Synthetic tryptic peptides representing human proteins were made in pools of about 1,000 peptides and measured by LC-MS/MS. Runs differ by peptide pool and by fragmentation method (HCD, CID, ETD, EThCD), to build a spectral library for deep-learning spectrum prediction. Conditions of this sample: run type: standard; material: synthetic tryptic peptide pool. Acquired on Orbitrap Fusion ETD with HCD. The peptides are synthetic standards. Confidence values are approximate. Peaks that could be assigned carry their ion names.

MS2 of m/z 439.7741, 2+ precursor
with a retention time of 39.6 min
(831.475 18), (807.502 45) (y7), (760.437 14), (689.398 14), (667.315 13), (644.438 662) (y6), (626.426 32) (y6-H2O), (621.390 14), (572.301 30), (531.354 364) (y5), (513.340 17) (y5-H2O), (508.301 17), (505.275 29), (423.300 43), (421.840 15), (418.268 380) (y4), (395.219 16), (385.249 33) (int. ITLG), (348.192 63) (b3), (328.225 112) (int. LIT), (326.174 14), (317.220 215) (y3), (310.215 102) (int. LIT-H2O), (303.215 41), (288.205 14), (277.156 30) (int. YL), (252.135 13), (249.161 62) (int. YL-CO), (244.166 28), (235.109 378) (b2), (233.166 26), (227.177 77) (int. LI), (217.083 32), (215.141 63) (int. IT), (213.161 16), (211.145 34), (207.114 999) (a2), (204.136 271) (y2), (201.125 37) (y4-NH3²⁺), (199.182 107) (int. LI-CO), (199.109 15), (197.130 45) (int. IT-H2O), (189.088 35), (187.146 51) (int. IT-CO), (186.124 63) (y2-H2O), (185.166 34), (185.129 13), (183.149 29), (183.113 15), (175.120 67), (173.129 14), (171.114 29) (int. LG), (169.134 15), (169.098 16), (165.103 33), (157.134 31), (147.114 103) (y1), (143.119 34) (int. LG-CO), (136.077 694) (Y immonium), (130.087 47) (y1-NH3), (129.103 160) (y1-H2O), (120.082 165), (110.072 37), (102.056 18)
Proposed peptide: AYLITLGK
Probability correct: 50%
Could also be: AYLLTLGK, probability 50%
Leucine and isoleucine cannot be told apart here.
Measured neutral mass: 877.534 Da